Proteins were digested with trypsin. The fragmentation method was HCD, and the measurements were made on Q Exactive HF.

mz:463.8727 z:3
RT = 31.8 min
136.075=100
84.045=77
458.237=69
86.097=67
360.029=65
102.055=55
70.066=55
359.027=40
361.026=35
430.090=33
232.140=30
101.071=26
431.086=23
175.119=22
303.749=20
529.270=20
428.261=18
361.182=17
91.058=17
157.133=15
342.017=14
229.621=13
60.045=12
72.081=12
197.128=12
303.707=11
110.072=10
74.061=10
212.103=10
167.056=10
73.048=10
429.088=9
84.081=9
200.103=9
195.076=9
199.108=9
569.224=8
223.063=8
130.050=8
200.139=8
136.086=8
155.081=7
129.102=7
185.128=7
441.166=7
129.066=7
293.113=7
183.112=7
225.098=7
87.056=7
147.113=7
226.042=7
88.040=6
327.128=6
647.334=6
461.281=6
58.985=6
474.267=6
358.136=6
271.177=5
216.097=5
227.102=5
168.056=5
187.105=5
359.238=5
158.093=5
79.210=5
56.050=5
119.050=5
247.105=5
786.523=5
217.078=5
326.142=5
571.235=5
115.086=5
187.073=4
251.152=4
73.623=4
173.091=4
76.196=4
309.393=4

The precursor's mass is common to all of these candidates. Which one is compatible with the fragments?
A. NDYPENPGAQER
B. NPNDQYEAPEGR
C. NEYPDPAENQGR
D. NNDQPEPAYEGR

B, that is, NPNDQYEAPEGR. Per candidate, the matched b and y ions number 1 for A, 10 for B, 2 for C and 4 for D.

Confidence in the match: 99%
Assignments: 70.066 -> imm. P, 84.045 -> imm. E-18, 87.056 -> a(1), 88.040 -> imm. D, 101.071 -> imm. Q, 102.055 -> imm. E, 136.075 -> imm. Y, 158.093 -> y(1)-17, 175.119 -> y(1), 195.076 -> b(2)-17, 212.103 -> b(2), 229.621 -> y(4)^2, 232.140 -> y(2), 326.142 -> b(3), 327.128 -> int(PND), 358.136 -> int(NDQ), 361.182 -> y(3), 441.166 -> b(4), 458.237 -> y(4), 529.270 -> y(5), 569.224 -> b(5)